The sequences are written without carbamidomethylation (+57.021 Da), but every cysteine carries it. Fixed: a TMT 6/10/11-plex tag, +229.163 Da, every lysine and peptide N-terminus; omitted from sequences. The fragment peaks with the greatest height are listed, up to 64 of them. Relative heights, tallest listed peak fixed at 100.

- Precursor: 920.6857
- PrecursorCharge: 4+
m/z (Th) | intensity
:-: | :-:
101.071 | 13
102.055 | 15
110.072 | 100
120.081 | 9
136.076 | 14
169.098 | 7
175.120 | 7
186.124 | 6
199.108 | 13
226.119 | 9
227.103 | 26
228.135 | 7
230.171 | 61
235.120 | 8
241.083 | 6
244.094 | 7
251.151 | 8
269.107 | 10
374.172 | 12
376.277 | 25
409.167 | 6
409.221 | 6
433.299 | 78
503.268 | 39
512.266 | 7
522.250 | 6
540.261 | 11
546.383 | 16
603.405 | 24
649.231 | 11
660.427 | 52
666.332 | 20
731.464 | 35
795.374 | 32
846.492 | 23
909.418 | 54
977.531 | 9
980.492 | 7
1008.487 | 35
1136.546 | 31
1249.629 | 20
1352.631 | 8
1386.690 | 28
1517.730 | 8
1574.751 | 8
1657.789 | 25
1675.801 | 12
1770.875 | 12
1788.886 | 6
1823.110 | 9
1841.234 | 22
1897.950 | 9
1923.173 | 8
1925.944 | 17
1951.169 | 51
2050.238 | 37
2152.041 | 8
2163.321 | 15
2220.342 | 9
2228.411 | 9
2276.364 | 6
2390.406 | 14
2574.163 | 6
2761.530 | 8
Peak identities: y1 (376.28) | y2 (433.30) | y3 (546.38) | y4 (603.41) | y5 (660.43) | y6 (731.46) | y7 (846.49) | y8 (977.53) | b3 (503.27) | b4 (666.33) | b5 (795.37) | b6 (909.42) | b7 (1008.49) | b8 (1136.55) | b9 (1249.63) | b10 (1386.69) | b11 (1517.73) | b12 (1574.75) | b13 (1675.80) | b14 (1788.89) | b15 (1925.94) | b17 (2152.04) | b20 (2574.16) | b13-H2O (1657.79) | b14-H2O (1770.88) | a7 (980.49) | a15 (1897.95) | int(PE-CO) (199.11) | int(PE) (227.10) | int(VQ) (228.14) | int(HP) (235.12) | int(EN) (244.09) | int(IH) (251.15) | int(HM) (269.11) | int(PEF) (374.17) | int(GTIH) (409.22) | int(PEFCD) (649.23) | imm(Q) (101.07) | imm(E) (102.06) | imm(H) (110.07) | imm(F) (120.08) | imm(Y) (136.08) | intact tag (230.17)
Candidate peptides:
1. GTDYENVQIHMGTIHPEFCDEMDAGGLGK (very high)
Monoisotopic mass: 3678.7158 Da; Error: -0.6 ppm; Source protein: Chromosome alignment-maintaining phosphoprotein 1 (CHAMP1, Q96JM3); Location: 23-51

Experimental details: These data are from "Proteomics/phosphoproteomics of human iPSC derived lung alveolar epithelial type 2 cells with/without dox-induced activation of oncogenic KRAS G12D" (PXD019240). Derived from Homo sapiens. Recorded for this sample: strain: iPSC line with NKX2-1 GFP and SFTPC tdTomato reporters; material: iPSC-derived alveolar epithelial type 2 cells; genotype: doxycycline-inducible KRAS G12D in AAVS1; extract: whole proteome; tmt mix: doxycycline vs vehicle. Proteins were subjected to digestion with trypsin. What were the spectra measured on? Q Exactive HF-X. Fragment peaks have been charge-reduced to 1+ wherever their charge could be determined.